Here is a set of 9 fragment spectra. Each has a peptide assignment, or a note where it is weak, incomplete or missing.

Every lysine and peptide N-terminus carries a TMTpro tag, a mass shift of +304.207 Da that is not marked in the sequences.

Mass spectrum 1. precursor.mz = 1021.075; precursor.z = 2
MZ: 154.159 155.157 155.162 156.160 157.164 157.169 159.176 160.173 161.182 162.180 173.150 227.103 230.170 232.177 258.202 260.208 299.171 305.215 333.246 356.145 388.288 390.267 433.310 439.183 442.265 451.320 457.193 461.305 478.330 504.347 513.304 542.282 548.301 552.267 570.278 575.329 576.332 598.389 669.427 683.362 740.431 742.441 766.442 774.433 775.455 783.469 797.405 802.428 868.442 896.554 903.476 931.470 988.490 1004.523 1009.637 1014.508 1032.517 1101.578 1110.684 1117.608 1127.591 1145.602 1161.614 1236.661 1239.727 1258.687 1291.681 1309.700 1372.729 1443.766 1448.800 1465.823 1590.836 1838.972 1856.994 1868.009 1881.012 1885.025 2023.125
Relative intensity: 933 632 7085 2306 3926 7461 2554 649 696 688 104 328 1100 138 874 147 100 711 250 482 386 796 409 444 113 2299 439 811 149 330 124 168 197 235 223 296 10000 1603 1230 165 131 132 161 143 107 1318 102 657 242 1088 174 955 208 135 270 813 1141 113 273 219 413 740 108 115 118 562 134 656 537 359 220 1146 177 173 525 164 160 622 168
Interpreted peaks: none
Match: no reliable match
Precursor neutral mass: 2040.135 Da

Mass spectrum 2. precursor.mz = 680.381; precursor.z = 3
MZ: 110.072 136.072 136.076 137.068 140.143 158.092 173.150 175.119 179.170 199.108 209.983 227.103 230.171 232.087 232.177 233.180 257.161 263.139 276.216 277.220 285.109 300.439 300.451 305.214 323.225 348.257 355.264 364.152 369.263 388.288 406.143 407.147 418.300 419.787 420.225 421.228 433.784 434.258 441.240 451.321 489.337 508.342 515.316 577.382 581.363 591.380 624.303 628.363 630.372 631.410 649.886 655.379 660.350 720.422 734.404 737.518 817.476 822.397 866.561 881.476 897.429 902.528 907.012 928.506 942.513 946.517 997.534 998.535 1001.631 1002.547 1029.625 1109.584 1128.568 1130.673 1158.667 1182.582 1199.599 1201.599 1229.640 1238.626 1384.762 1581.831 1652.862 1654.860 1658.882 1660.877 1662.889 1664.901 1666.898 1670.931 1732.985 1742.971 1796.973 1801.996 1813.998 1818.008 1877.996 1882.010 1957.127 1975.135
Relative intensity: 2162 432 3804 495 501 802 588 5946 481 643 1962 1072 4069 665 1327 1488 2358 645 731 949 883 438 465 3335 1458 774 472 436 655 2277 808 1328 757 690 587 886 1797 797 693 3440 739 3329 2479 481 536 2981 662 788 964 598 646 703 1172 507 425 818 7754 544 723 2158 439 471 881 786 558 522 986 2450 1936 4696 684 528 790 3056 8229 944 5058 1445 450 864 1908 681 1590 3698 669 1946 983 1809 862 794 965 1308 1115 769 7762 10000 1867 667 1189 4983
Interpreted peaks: none
Match: unidentified
Precursor neutral mass: 2038.121 Da

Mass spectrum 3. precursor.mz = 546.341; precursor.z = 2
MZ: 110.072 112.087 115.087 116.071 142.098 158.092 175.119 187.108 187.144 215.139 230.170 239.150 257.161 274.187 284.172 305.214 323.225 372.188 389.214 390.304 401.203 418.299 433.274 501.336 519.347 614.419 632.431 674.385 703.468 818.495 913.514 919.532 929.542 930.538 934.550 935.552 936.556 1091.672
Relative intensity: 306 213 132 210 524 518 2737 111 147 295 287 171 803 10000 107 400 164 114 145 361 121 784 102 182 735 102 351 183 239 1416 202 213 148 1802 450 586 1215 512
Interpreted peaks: 112.09 [immonium R-NH3]; 158.09 [y1-NH3]; 175.12 [y1]; 187.14 [internal TI-CO]; 215.14 [internal TI]; 257.16 [y2-NH3]; 274.19 [y2]; 305.21 [intact tag]; 372.19 [y3-NH3]; 389.21 [y3]; 390.30 [a1]; 401.20 [internal TIAD]; 418.30 [b1]; 501.34 [b2-H2O]; 519.35 [b2]; 614.42 [b3-H2O]; 632.43 [b3]; 674.39 [y6]; 703.47 [b4]; 818.50 [b5]; 1091.67 [parent]
Match: LTIADVR
Chance of being right: 85%
Competing matches: another sequence or form 15%
Theoretical neutral mass: 1090.6671 Da
Precursor neutral mass: 1090.667 Da
Order not shown by the fragments: none

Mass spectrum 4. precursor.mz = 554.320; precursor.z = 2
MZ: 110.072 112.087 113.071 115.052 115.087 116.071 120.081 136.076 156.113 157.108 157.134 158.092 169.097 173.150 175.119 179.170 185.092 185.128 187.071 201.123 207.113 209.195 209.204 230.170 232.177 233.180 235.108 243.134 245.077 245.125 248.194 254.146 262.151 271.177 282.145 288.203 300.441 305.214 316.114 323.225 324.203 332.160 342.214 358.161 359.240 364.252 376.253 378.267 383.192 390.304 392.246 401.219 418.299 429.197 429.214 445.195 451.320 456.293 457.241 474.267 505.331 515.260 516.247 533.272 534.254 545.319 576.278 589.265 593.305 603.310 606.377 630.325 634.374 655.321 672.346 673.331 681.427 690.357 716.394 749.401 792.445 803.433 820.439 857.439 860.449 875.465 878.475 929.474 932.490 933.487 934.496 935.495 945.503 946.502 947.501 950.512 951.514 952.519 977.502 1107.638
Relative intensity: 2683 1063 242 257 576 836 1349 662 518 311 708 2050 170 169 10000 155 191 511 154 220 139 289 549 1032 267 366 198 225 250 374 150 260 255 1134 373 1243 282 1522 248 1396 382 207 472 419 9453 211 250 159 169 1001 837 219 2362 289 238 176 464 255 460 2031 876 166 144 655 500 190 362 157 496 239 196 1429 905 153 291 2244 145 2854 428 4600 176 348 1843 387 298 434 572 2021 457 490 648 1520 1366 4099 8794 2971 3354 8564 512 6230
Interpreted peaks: 112.09 [immonium R-NH3]; 157.11 [y1-H2O]; 158.09 [y1-NH3]; 175.12 [y1]; 271.18 [y2-NH3]; 288.20 [y2]; 305.21 [intact tag]; 316.11 [internal EDA]; 342.21 [y3-NH3]; 358.16 [internal LED]; 359.24 [y3]; 364.25 [a1]; 392.25 [b1]; 429.20 [internal LEDA]; 457.24 [y4-NH3]; 474.27 [y4]; 505.33 [b2]; 545.32 [parent-H2O^2]; 603.31 [y5]; 606.38 [a3]; 634.37 [b3]; 716.39 [y6]; 749.40 [b4]; 792.45 [a5]; 820.44 [b5]; 1107.64 [parent]
Match: SLEDALR
Chance of being right: 85%
Competing matches: another sequence or form 15%
Theoretical neutral mass: 1106.6256 Da
Precursor neutral mass: 1106.625 Da
Order not shown by the fragments: none

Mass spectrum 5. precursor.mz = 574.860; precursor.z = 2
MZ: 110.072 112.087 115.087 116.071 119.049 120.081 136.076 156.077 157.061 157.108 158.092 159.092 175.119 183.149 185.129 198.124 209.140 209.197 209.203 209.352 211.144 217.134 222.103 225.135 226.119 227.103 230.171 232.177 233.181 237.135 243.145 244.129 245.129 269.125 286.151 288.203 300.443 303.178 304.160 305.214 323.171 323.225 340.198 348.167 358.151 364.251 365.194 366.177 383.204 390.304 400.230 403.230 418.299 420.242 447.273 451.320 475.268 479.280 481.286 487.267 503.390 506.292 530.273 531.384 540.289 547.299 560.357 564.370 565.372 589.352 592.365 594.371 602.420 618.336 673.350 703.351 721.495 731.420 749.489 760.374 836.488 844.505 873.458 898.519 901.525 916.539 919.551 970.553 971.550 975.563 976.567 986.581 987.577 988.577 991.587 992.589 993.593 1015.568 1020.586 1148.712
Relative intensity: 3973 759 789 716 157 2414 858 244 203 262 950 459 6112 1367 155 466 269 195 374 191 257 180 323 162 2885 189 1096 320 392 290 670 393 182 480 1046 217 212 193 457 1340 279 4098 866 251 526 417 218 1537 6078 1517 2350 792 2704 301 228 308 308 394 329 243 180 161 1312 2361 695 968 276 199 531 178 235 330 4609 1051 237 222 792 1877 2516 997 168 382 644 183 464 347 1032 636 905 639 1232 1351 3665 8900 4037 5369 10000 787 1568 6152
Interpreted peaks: 112.09 [immonium R-NH3]; 120.08 [immonium F]; 157.11 [y1-H2O]; 158.09 [y1-NH3]; 175.12 [y1]; 286.15 [y2-NH3]; 303.18 [y2]; 305.21 [intact tag]; 383.20 [y3-NH3]; 390.30 [a1]; 400.23 [y3]; 418.30 [b1]; 503.39 [a2]; 530.27 [y4-NH3]; 531.38 [b2]; 547.30 [y4]; 602.42 [b3]; 618.34 [y5]; 721.50 [a4]; 731.42 [y6]; 749.49 [b4]; 1148.71 [parent]
Match: ILAFPQR
Chance of being right: 90%
Theoretical neutral mass: 1147.7038 Da
Precursor neutral mass: 1147.705 Da
Order not shown by the fragments: none

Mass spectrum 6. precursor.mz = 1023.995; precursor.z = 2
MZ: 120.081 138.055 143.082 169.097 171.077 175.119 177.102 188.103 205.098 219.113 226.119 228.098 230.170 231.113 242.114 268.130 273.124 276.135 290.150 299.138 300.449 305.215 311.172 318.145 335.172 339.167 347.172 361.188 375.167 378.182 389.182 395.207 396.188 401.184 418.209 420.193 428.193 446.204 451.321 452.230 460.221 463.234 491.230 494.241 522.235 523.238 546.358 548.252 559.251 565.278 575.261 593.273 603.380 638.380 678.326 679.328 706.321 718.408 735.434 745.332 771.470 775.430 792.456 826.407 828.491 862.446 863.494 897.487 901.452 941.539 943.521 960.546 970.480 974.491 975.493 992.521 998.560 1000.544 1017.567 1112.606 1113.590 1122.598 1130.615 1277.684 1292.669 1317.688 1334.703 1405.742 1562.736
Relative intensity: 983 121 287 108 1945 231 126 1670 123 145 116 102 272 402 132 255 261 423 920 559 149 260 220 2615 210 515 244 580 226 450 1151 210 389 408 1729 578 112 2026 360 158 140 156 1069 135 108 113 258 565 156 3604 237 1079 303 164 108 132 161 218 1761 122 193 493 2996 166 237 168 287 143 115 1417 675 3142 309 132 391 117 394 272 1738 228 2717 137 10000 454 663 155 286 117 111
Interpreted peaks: none
Match: none found
Precursor neutral mass: 2045.975 Da

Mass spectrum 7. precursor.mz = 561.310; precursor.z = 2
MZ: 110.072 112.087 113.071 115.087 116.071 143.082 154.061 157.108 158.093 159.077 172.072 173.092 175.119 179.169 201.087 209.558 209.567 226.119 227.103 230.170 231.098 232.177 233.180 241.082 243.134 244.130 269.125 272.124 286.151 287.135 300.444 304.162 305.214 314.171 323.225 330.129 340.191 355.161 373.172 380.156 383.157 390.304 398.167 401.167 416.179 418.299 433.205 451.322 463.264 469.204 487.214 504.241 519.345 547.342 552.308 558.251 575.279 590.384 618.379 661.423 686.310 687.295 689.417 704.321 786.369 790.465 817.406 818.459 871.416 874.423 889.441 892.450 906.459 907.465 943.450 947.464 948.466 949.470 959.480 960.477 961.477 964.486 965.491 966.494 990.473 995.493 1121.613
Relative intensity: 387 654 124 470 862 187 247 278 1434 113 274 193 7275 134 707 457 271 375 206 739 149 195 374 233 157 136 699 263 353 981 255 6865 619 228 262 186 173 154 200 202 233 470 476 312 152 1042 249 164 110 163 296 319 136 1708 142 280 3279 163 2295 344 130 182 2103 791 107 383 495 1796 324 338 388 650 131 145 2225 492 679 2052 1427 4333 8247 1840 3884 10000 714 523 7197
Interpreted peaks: 112.09 [immonium R-NH3]; 157.11 [y1-H2O]; 158.09 [y1-NH3]; 175.12 [y1]; 272.12 [internal EAA]; 286.15 [y2-H2O]; 287.14 [y2-NH3]; 304.16 [y2]; 305.21 [intact tag]; 330.13 [internal AEE]; 390.30 [a1]; 401.17 [internal EAAE]; 416.18 [y3-NH3]; 418.30 [b1]; 433.21 [y3]; 487.21 [y4-NH3]; 504.24 [y4]; 519.35 [a2]; 547.34 [b2]; 552.31 [parent-H2O^2]; 558.25 [y5-NH3]; 575.28 [y5]; 590.38 [a3]; 618.38 [b3]; 661.42 [a4]; 686.31 [y6-H2O]; 687.30 [y6-NH3]; 689.42 [b4]; 704.32 [y6]; 790.47 [a5]; 818.46 [b5]; 1121.61 [parent]
Match: IEAAEER
Chance of being right: 75%
Competing matches: LEAAEER 15%
Precursor neutral mass: 1120.605 Da

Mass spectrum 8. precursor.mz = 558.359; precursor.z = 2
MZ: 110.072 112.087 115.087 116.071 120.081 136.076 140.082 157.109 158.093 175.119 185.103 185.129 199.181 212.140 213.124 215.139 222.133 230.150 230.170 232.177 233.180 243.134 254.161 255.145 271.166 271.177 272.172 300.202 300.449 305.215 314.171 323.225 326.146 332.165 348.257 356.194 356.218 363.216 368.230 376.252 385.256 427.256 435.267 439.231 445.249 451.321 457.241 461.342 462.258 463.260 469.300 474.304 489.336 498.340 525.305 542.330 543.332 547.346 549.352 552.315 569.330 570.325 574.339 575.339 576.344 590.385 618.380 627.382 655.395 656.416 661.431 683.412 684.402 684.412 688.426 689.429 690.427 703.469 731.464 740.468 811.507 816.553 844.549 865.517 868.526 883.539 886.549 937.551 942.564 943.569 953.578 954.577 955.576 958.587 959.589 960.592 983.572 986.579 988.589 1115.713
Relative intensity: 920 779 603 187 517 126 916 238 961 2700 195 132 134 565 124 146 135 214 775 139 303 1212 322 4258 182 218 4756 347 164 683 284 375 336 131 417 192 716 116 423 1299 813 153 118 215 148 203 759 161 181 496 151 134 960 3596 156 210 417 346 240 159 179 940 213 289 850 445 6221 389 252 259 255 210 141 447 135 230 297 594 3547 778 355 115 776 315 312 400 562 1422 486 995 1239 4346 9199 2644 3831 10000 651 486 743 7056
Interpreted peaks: 112.09 [immonium R-NH3]; 157.11 [y1-H2O]; 158.09 [y1-NH3]; 175.12 [y1]; 254.16 [y2-H2O]; 255.15 [y2-NH3]; 272.17 [y2]; 305.22 [intact tag]; 348.26 [a1]; 356.22 [internal LEI]; 368.23 [y3-NH3]; 376.25 [b1]; 385.26 [y3]; 461.34 [a2]; 469.30 [internal LEII]; 489.34 [b2]; 498.34 [y4]; 549.35 [parent-H2O^2]; 590.39 [a3]; 618.38 [b3]; 627.38 [y5]; 703.47 [a4]; 731.46 [b4]; 740.47 [y6]; 816.55 [a5]; 844.55 [b5]; 1115.71 [parent]
Match: ALEIIPR
Chance of being right: 70%
Competing matches: ALELLPR 15%; another sequence or form 15%
Precursor neutral mass: 1114.703 Da

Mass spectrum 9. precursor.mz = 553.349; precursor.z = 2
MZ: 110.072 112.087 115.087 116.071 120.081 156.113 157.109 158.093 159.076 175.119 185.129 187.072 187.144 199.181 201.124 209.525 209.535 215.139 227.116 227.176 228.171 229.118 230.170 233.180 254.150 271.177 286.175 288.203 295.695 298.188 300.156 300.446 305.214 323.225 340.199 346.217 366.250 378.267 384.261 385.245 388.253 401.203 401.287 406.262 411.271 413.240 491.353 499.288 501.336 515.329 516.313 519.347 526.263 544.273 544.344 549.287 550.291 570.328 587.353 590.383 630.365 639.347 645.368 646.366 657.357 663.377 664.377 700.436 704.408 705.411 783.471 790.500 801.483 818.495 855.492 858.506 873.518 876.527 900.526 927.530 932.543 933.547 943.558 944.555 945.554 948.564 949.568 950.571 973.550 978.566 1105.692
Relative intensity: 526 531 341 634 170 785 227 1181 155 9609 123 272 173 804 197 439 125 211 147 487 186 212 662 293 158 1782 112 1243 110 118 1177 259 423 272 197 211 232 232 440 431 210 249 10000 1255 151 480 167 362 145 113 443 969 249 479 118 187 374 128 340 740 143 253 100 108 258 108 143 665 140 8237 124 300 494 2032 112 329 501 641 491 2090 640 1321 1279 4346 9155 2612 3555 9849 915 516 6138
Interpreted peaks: 112.09 [immonium R-NH3]; 157.11 [y1-H2O]; 158.09 [y1-NH3]; 175.12 [y1]; 271.18 [y2-NH3]; 288.20 [y2]; 300.16 [internal IAD]; 305.21 [intact tag]; 378.27 [a1]; 384.26 [y3-NH3]; 401.29 [y3]; 406.26 [b1]; 413.24 [internal IADI]; 491.35 [a2]; 499.29 [y4-NH3]; 501.34 [b2-H2O]; 516.31 [y4]; 519.35 [b2]; 544.34 [parent-H2O^2]; 570.33 [y5-NH3]; 587.35 [y5]; 590.38 [b3]; 700.44 [y6]; 705.41 [b4]; 790.50 [a5]; 818.50 [b5]; 1105.69 [parent]
Match: TIADIIR
Chance of being right: 80%
Competing matches: TLADLIR 10%
Precursor neutral mass: 1104.683 Da

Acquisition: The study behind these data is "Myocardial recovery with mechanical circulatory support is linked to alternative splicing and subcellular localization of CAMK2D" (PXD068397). The material is from Homo sapiens. enzyme=trypsin. Acquisition instrument: Q Exactive HF-X. Note that fragments of known charge are reported as if singly charged.